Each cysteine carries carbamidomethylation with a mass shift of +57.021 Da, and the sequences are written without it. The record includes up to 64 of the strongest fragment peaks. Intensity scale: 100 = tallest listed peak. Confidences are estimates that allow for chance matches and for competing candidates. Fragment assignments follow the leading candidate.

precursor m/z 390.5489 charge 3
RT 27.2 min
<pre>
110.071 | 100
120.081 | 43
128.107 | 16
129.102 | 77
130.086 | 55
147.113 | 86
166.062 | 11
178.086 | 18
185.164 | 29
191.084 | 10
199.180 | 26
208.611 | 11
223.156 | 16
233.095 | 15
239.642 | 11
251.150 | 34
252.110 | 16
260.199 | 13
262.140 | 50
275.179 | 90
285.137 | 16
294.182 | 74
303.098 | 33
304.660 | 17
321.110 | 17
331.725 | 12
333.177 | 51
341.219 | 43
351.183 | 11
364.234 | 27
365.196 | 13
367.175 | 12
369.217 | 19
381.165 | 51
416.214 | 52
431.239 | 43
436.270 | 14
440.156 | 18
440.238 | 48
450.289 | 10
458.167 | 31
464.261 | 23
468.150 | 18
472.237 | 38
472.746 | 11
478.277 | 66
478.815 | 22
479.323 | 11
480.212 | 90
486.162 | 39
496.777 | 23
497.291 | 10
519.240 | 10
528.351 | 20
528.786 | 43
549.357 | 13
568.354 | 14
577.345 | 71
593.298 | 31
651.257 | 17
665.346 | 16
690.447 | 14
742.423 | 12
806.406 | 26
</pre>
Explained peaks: y(1) +K at 147.113 | y(2) +D at 262.140 | y(3) +A at 333.177 | y(4) +M[Oxidation] at 480.212 | y(5) +L at 593.298 | y(7) +NV at 806.406 | y(8)^2+ +H at 472.237 | b(3) +LLH at 364.234 | b(4) +N at 478.277 | b(4)^2+ at 239.642 | b(5) +V at 577.345 | y(1)-H2O at 129.102 | y(1)-NH3 at 130.086 | y(4)-CH4SO at 416.214 | y(8)-CH4SO^2+ at 440.238 | a(2) at 199.180 | parent-CH4SO^3+ at 369.217 | int(LHN) at 365.196 | int(LHNV) at 464.261 | imm. H at 110.071
Peptide: LLHNVLM[Oxidation]ADK (confidence 99%)
PTMs: oxidation on M7
Elemental formula: C51H88N14O15S
Error: -2.2 ppm
Intensity explained: 49%
Cleavages seen: 8 of 9
Observed mass: 1168.625 Da
Residues whose order the peaks leave open: none

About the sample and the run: The biological material was derived from Homo sapiens. The protein sample was treated with trypsin for digestion. The fragmentation method was HCD.